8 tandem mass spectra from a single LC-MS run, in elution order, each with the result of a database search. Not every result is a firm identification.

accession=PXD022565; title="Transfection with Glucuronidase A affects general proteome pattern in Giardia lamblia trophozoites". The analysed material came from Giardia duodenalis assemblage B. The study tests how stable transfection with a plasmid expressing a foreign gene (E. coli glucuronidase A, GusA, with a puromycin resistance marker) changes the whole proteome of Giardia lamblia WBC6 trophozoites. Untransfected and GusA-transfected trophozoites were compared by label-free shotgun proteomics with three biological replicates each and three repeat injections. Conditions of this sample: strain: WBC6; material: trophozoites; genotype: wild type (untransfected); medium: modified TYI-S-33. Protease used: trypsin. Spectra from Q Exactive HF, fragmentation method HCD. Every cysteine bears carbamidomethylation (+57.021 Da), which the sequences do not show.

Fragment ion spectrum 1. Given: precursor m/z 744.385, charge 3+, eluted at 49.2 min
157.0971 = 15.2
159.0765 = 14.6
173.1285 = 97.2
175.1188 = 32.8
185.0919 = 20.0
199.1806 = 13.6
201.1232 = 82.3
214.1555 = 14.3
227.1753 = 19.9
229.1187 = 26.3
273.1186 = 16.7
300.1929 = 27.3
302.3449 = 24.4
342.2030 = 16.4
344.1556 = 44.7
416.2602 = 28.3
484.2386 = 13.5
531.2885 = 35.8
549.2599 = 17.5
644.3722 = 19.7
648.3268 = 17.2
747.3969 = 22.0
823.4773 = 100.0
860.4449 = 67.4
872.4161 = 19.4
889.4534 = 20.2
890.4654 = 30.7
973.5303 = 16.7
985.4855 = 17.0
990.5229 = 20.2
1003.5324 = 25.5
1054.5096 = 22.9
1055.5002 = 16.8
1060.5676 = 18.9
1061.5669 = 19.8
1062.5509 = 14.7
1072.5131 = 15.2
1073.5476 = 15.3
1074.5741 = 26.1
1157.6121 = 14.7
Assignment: SIFCIHGGLSPSIDTLDQIR at M+2
Posterior probability: 0.99
Formula: C97H157N27O31S
Monoisotopic mass: 2228.1260 Da
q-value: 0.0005
Protein match: Serine/threonine-protein phosphatase (QR46_3940, A0A132NPY0)
Species: Giardia duodenalis
Annotation:
157.0971 = 15.2 <int(SP-CO)>
159.0765 = 14.6 <n/a>
173.1285 = 97.2 <a2+>
175.1188 = 32.8 <y1+>
185.0919 = 20.0 <int(SP)>
199.1806 = 13.6 <n/a>
201.1232 = 82.3 <b2+>
214.1555 = 14.3 <n/a>
227.1753 = 19.9 <n/a>
229.1187 = 26.3 <int(ID)>
273.1186 = 16.7 <n/a>
300.1929 = 27.3 <n/a>
302.3449 = 24.4 <n/a>
342.2030 = 16.4 <n/a>
344.1556 = 44.7 <n/a>
416.2602 = 28.3 <y3+>
484.2386 = 13.5 <b9-H2O++>
531.2885 = 35.8 <y4+>
549.2599 = 17.5 <n/a>
644.3722 = 19.7 <y5+>
648.3268 = 17.2 <n/a>
747.3969 = 22.0 <n/a>
823.4773 = 100.0 <n/a>
860.4449 = 67.4 <y7+>
872.4161 = 19.4 <b8+>
889.4534 = 20.2 <n/a>
890.4654 = 30.7 <n/a>
973.5303 = 16.7 <y8+>
985.4855 = 17.0 <b9+>
990.5229 = 20.2 <n/a>
1003.5324 = 25.5 <n/a>
1054.5096 = 22.9 <b10-H2O+>
1055.5002 = 16.8 <n/a>
1060.5676 = 18.9 <y9+>
1061.5669 = 19.8 <y9+ M+1>
1062.5509 = 14.7 <y19-H2O++>
1072.5131 = 15.2 <b10+>
1073.5476 = 15.3 <n/a>
1074.5741 = 26.1 <n/a>
1157.6121 = 14.7 <y10+>

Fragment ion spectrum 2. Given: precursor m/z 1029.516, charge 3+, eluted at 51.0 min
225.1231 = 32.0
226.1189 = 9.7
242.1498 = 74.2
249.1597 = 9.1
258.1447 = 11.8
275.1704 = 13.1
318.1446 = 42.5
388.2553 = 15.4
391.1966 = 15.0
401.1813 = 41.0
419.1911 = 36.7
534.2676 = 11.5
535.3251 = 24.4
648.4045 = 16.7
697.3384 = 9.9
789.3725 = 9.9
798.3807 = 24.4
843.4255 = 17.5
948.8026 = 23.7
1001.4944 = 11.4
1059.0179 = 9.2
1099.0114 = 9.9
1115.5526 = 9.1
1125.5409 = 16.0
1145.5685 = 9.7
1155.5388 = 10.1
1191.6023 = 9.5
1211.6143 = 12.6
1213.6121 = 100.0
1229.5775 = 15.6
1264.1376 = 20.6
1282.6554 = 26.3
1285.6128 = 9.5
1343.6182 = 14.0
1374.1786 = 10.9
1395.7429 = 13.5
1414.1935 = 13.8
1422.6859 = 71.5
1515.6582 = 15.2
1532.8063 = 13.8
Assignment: IQPGYTPVIDCHTAHIACQFQLFLQK at M+1
Posterior probability: 0.99
Formula: C140H213N37O38S2
Monoisotopic mass: 3084.5314 Da
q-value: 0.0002
Protein match: Elongation factor 1-alpha (QR46_4633, A0A132NMZ1)
Species: Giardia duodenalis
Annotation:
225.1231 = 32.0 <b2-NH3+>
226.1189 = 9.7 <int(QP)>
242.1498 = 74.2 <b2+>
249.1597 = 9.1 <n/a>
258.1447 = 11.8 <y2-NH3+>
275.1704 = 13.1 <y2+>
318.1446 = 42.5 <int(PGY)>
388.2553 = 15.4 <y3+>
391.1966 = 15.0 <n/a>
401.1813 = 41.0 <n/a>
419.1911 = 36.7 <int(PGYT)>
534.2676 = 11.5 <n/a>
535.3251 = 24.4 <y4+>
648.4045 = 16.7 <y5+>
697.3384 = 9.9 <n/a>
789.3725 = 9.9 <n/a>
798.3807 = 24.4 <n/a>
843.4255 = 17.5 <n/a>
948.8026 = 23.7 <y24+++>
1001.4944 = 11.4 <y16++>
1059.0179 = 9.2 <y17++>
1099.0114 = 9.9 <n/a>
1115.5526 = 9.1 <y18++>
1125.5409 = 16.0 <n/a>
1145.5685 = 9.7 <n/a>
1155.5388 = 10.1 <b20++>
1191.6023 = 9.5 <n/a>
1211.6143 = 12.6 <y9+>
1213.6121 = 100.0 <y20++>
1229.5775 = 15.6 <n/a>
1264.1376 = 20.6 <y21++>
1282.6554 = 26.3 <y10+>
1285.6128 = 9.5 <n/a>
1343.6182 = 14.0 <n/a>
1374.1786 = 10.9 <y23++>
1395.7429 = 13.5 <y11+>
1414.1935 = 13.8 <y24-NH3++>
1422.6859 = 71.5 <y24++>
1515.6582 = 15.2 <n/a>
1532.8063 = 13.8 <y12+>

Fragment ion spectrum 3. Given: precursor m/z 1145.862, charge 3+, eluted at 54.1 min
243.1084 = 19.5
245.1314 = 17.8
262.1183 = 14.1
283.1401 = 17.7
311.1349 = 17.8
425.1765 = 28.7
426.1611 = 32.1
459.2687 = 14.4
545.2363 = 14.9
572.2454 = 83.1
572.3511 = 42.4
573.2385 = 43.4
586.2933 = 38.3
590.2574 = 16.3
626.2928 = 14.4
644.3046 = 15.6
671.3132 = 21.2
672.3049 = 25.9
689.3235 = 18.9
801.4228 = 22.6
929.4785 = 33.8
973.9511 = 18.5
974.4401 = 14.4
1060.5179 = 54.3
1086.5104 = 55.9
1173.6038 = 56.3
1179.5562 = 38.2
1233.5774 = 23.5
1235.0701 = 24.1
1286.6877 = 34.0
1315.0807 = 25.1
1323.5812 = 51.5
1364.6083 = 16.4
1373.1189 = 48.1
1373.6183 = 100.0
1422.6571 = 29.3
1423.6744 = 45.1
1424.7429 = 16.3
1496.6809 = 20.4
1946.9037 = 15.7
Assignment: EAGANFVVCQWGFDDEANHLLMQNDINAVR at M+2
Posterior probability: 0.90
Formula: C148H221N43O48S2
Monoisotopic mass: 3432.5616 Da
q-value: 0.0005
Protein match: T-complex protein 1 subunit epsilon (QR46_4181, A0A132NPY1)
Species: Giardia duodenalis
Annotation:
243.1084 = 19.5 <int(QN)>
245.1314 = 17.8 <int(LM)>
262.1183 = 14.1 <int(NF)>
283.1401 = 17.7 <n/a>
311.1349 = 17.8 <b4-H2O+>
425.1765 = 28.7 <b5-H2O+>
426.1611 = 32.1 <b5-NH3+>
459.2687 = 14.4 <y4+>
545.2363 = 14.9 <n/a>
572.2454 = 83.1 <b6-H2O+>
572.3511 = 42.4 <y5+>
573.2385 = 43.4 <n/a>
586.2933 = 38.3 <n/a>
590.2574 = 16.3 <b6+>
626.2928 = 14.4 <n/a>
644.3046 = 15.6 <n/a>
671.3132 = 21.2 <b7-H2O+>
672.3049 = 25.9 <b7-NH3+>
689.3235 = 18.9 <b7+>
801.4228 = 22.6 <y7+>
929.4785 = 33.8 <y8+>
973.9511 = 18.5 <n/a>
974.4401 = 14.4 <n/a>
1060.5179 = 54.3 <y9+>
1086.5104 = 55.9 <y19++>
1173.6038 = 56.3 <y10+>
1179.5562 = 38.2 <y20++>
1233.5774 = 23.5 <n/a>
1235.0701 = 24.1 <y21-NH3++>
1286.6877 = 34.0 <y11+>
1315.0807 = 25.1 <y22-NH3++>
1323.5812 = 51.5 <y22++>
1364.6083 = 16.4 <y23-NH3++>
1373.1189 = 48.1 <y23++>
1373.6183 = 100.0 <y23++ M+1>
1422.6571 = 29.3 <y24++>
1423.6744 = 45.1 <n/a>
1424.7429 = 16.3 <n/a>
1496.6809 = 20.4 <n/a>
1946.9037 = 15.7 <n/a>

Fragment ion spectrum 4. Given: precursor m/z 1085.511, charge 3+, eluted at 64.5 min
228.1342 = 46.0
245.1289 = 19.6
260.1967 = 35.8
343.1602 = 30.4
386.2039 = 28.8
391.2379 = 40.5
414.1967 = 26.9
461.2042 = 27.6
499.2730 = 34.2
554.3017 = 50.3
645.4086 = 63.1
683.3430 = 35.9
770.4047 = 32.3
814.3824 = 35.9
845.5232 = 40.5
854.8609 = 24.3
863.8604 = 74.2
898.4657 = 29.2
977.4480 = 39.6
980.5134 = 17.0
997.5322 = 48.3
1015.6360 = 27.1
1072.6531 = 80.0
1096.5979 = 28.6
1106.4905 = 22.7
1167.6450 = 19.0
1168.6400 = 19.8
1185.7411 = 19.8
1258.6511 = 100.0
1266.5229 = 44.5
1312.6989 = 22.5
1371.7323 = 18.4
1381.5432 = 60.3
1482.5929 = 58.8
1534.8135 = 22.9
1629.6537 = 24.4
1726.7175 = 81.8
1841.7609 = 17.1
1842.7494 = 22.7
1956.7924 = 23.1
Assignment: ASLNIDGVQVVAINDP[+15.9949]FTDCEYMEYMLK at M+3
Posterior probability: 0.99
Formula: C142H219N33O48S3
Monoisotopic mass: 3250.4872 Da
Protein match: Glyceraldehyde-3-phosphate dehydrogenase (QR46_3453, A0A132NR14)
Species: Giardia duodenalis
Annotation:
228.1342 = 46.0 <int(LN)>
245.1289 = 19.6 <n/a>
260.1967 = 35.8 <y2+>
343.1602 = 30.4 <int(NID)>
386.2039 = 28.8 <b4+>
391.2379 = 40.5 <y3+>
414.1967 = 26.9 <int(AIND)>
461.2042 = 27.6 <n/a>
499.2730 = 34.2 <n/a>
554.3017 = 50.3 <y4+>
645.4086 = 63.1 <n/a>
683.3430 = 35.9 <y5+>
770.4047 = 32.3 <b8+>
814.3824 = 35.9 <y6+>
845.5232 = 40.5 <n/a>
854.8609 = 24.3 <n/a>
863.8604 = 74.2 <n/a>
898.4657 = 29.2 <b9+>
977.4480 = 39.6 <y7+>
980.5134 = 17.0 <b10-NH3+>
997.5322 = 48.3 <b10+>
1015.6360 = 27.1 <n/a>
1072.6531 = 80.0 <n/a>
1096.5979 = 28.6 <b11+>
1106.4905 = 22.7 <y8+>
1167.6450 = 19.0 <b12+>
1168.6400 = 19.8 <b12+ M+1>
1185.7411 = 19.8 <n/a>
1258.6511 = 100.0 <n/a>
1266.5229 = 44.5 <y9+>
1312.6989 = 22.5 <n/a>
1371.7323 = 18.4 <n/a>
1381.5432 = 60.3 <y10+>
1482.5929 = 58.8 <y11+>
1534.8135 = 22.9 <n/a>
1629.6537 = 24.4 <y12+>
1726.7175 = 81.8 <n/a>
1841.7609 = 17.1 <n/a>
1842.7494 = 22.7 <n/a>
1956.7924 = 23.1 <n/a>

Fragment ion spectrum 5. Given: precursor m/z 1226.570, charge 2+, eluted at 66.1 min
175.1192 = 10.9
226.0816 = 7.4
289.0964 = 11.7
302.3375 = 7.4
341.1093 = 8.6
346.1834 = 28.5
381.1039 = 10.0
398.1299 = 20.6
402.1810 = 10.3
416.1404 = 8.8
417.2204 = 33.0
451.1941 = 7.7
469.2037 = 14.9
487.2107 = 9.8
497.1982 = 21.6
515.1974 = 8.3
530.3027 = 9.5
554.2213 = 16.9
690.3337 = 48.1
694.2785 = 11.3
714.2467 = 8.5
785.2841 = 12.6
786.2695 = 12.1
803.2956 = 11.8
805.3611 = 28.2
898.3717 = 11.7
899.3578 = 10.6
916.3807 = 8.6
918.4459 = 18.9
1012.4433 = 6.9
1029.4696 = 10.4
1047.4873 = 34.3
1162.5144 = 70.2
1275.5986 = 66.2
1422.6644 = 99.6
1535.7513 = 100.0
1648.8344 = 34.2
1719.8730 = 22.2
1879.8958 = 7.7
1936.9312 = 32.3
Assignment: ENDGVGCAILFIDEIDCIAGNR at M+1
Posterior probability: 0.99
Formula: C102H163N29O37S2
Monoisotopic mass: 2450.1206 Da
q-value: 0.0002
Annotation:
175.1192 = 10.9 <y1+>
226.0816 = 7.4 <b2-H2O+>
289.0964 = 11.7 <int(GCA)>
302.3375 = 7.4 <n/a>
341.1093 = 8.6 <b3-H2O+>
346.1834 = 28.5 <y3+>
381.1039 = 10.0 <n/a>
398.1299 = 20.6 <b4-H2O+>
402.1810 = 10.3 <int(GCAI)>
416.1404 = 8.8 <b4+>
417.2204 = 33.0 <y4+>
451.1941 = 7.7 <n/a>
469.2037 = 14.9 <n/a>
487.2107 = 9.8 <n/a>
497.1982 = 21.6 <b5-H2O+>
515.1974 = 8.3 <n/a>
530.3027 = 9.5 <y5+>
554.2213 = 16.9 <b6-H2O+>
690.3337 = 48.1 <y6+>
694.2785 = 11.3 <n/a>
714.2467 = 8.5 <b7-H2O+>
785.2841 = 12.6 <b8-H2O+>
786.2695 = 12.1 <b8-NH3+>
803.2956 = 11.8 <b8+>
805.3611 = 28.2 <y7+>
898.3717 = 11.7 <b9-H2O+>
899.3578 = 10.6 <b9-NH3+>
916.3807 = 8.6 <b9+>
918.4459 = 18.9 <y8+>
1012.4433 = 6.9 <b10-NH3+>
1029.4696 = 10.4 <b10+>
1047.4873 = 34.3 <y9+>
1162.5144 = 70.2 <y10+>
1275.5986 = 66.2 <y11+>
1422.6644 = 99.6 <y12+>
1535.7513 = 100.0 <y13+>
1648.8344 = 34.2 <y14+>
1719.8730 = 22.2 <y15+>
1879.8958 = 7.7 <y16+>
1936.9312 = 32.3 <y17+>

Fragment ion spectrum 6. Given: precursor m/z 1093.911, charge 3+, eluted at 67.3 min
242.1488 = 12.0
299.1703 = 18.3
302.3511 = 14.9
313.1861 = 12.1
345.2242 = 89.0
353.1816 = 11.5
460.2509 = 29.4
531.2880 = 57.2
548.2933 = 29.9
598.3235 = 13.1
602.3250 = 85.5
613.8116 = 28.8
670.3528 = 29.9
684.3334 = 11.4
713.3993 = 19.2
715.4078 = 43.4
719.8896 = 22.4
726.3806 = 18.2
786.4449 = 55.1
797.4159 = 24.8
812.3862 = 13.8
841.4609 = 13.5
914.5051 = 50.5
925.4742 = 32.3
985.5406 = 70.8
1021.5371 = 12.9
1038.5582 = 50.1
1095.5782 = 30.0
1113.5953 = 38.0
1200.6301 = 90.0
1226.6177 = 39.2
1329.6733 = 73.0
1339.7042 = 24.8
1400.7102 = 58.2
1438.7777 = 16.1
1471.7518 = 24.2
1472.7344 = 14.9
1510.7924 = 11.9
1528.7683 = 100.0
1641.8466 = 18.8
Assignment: LIQDQQAQIGMLVAQLGAAESQAQALAADGLR at M+1
Posterior probability: 0.98
Formula: C139H236N42O47S
Monoisotopic mass: 3277.7089 Da
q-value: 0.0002
Annotation:
242.1488 = 12.0 <int(IQ)>
299.1703 = 18.3 <int(QIG)>
302.3511 = 14.9 <n/a>
313.1861 = 12.1 <int(AQI)>
345.2242 = 89.0 <y3+>
353.1816 = 11.5 <n/a>
460.2509 = 29.4 <y4+>
531.2880 = 57.2 <y5+>
548.2933 = 29.9 <y11-H2O++>
598.3235 = 13.1 <b5+>
602.3250 = 85.5 <y6+>
613.8116 = 28.8 <n/a>
670.3528 = 29.9 <n/a>
684.3334 = 11.4 <n/a>
713.3993 = 19.2 <n/a>
715.4078 = 43.4 <y7+>
719.8896 = 22.4 <n/a>
726.3806 = 18.2 <b6+>
786.4449 = 55.1 <y8+>
797.4159 = 24.8 <b7+>
812.3862 = 13.8 <n/a>
841.4609 = 13.5 <n/a>
914.5051 = 50.5 <y9+>
925.4742 = 32.3 <b8+>
985.5406 = 70.8 <y10+>
1021.5371 = 12.9 <b9-NH3+>
1038.5582 = 50.1 <b9+>
1095.5782 = 30.0 <b10+>
1113.5953 = 38.0 <y11+>
1200.6301 = 90.0 <y12+>
1226.6177 = 39.2 <b11+>
1329.6733 = 73.0 <y13+>
1339.7042 = 24.8 <b12+>
1400.7102 = 58.2 <y14+>
1438.7777 = 16.1 <b13+>
1471.7518 = 24.2 <y15+>
1472.7344 = 14.9 <n/a>
1510.7924 = 11.9 <n/a>
1528.7683 = 100.0 <y16+>
1641.8466 = 18.8 <y17+>

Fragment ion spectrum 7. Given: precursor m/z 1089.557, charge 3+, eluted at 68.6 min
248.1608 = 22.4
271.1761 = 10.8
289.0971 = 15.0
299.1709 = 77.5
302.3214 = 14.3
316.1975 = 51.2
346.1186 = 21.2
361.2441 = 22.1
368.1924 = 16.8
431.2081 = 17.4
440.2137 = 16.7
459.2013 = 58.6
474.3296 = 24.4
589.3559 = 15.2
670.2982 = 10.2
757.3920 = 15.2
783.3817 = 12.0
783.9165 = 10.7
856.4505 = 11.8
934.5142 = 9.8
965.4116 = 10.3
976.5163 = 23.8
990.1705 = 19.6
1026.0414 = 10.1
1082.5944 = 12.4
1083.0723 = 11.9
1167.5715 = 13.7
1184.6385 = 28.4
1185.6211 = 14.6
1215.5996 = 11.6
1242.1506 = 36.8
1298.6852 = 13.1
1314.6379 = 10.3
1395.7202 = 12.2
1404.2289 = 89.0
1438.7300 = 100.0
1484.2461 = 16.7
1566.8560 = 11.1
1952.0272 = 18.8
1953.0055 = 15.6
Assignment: LGQCPNIDGFLVGGASLKPEFMTMIDILTK at M+1
Posterior probability: 0.99
Formula: C146H237N35O43S3
Monoisotopic mass: 3264.6597 Da
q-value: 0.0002
Annotation:
248.1608 = 22.4 <y2+>
271.1761 = 10.8 <a3+>
289.0971 = 15.0 <int(QC)>
299.1709 = 77.5 <b3+>
302.3214 = 14.3 <n/a>
316.1975 = 51.2 <n/a>
346.1186 = 21.2 <int(GQC)>
361.2441 = 22.1 <y3+>
368.1924 = 16.8 <n/a>
431.2081 = 17.4 <a4+>
440.2137 = 16.7 <int(PNID)>
459.2013 = 58.6 <b4+>
474.3296 = 24.4 <y4+>
589.3559 = 15.2 <y5+>
670.2982 = 10.2 <b6+>
757.3920 = 15.2 <n/a>
783.3817 = 12.0 <b7+>
783.9165 = 10.7 <y13++>
856.4505 = 11.8 <n/a>
934.5142 = 9.8 <n/a>
965.4116 = 10.3 <n/a>
976.5163 = 23.8 <y18++>
990.1705 = 19.6 <n/a>
1026.0414 = 10.1 <y19++>
1082.5944 = 12.4 <y20++>
1083.0723 = 11.9 <n/a>
1167.5715 = 13.7 <n/a>
1184.6385 = 28.4 <y22++>
1185.6211 = 14.6 <n/a>
1215.5996 = 11.6 <n/a>
1242.1506 = 36.8 <y23++>
1298.6852 = 13.1 <y24++>
1314.6379 = 10.3 <b12+>
1395.7202 = 12.2 <y26-NH3++>
1404.2289 = 89.0 <y26++>
1438.7300 = 100.0 <y12+>
1484.2461 = 16.7 <y27++>
1566.8560 = 11.1 <n/a>
1952.0272 = 18.8 <y18+>
1953.0055 = 15.6 <n/a>

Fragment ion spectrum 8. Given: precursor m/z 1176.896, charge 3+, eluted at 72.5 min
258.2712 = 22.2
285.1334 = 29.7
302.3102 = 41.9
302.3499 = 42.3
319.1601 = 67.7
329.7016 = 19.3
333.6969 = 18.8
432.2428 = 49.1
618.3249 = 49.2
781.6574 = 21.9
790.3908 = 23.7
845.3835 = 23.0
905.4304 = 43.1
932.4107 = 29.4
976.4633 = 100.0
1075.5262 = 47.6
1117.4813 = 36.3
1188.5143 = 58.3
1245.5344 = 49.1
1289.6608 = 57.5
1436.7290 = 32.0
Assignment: HFVGCLSMANAGPNTNGSQFFLTVADTAWLDGK at M+2
Posterior probability: 0.70
Also possible: HFVGCLSMANAGPNTN[+0.9840]GSQFFLTVADTAWLDGK at M+1 (0.15)
Protein match: Peptidyl-prolyl cis-trans isomerase (QR46_1148, A0A132NXR4)
Species: Giardia duodenalis
Annotation, taking the likeliest candidate:
258.2712 = 22.2 <n/a>
285.1334 = 29.7 <b2+>
302.3102 = 41.9 <n/a>
302.3499 = 42.3 <n/a>
319.1601 = 67.7 <y3+>
329.7016 = 19.3 <n/a>
333.6969 = 18.8 <n/a>
432.2428 = 49.1 <y4+>
618.3249 = 49.2 <y5+>
781.6574 = 21.9 <n/a>
790.3908 = 23.7 <y7+>
845.3835 = 23.0 <n/a>
905.4304 = 43.1 <y8+>
932.4107 = 29.4 <b8+>
976.4633 = 100.0 <y9+>
1075.5262 = 47.6 <y10+>
1117.4813 = 36.3 <b10+>
1188.5143 = 58.3 <b11+>
1245.5344 = 49.1 <b12+>
1289.6608 = 57.5 <y12+>
1436.7290 = 32.0 <y13+>